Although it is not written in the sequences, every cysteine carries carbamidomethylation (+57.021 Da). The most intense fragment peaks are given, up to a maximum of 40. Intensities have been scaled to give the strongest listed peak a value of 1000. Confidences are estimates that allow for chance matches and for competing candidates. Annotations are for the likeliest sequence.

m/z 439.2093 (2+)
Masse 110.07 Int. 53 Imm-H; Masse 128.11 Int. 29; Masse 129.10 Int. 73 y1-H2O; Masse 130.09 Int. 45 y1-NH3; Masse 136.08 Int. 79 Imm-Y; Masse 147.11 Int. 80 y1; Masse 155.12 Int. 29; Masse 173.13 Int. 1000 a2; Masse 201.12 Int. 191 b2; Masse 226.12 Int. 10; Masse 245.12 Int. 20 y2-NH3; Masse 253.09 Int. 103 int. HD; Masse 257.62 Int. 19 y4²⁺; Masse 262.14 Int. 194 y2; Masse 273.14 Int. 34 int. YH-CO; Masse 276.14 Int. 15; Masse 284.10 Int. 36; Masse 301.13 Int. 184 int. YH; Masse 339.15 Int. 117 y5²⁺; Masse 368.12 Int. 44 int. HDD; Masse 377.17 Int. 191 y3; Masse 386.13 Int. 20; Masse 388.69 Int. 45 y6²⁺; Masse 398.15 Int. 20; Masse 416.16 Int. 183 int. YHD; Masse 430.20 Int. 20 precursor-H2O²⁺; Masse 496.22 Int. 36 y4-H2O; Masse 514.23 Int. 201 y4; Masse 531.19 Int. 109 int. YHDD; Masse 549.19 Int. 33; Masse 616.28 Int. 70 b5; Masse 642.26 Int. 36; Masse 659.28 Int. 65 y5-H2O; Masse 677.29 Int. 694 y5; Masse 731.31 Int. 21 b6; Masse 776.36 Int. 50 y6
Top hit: TVYHDDK (prob. 99%)
Modified residues: none
Elemental formula: C38H56N10O14
Error: +7.2 ppm
Intensity explained: 95%
Source protein: Leucine-rich repeat flightless-interacting protein 1 (LRRFIP1, Q32MZ4)
Protein's organism: Homo sapiens
Precursor neutral mass: 876.404 Da
Order taken from the database: none

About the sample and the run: The sample under study is from Homo sapiens. How were the ions fragmented? By HCD.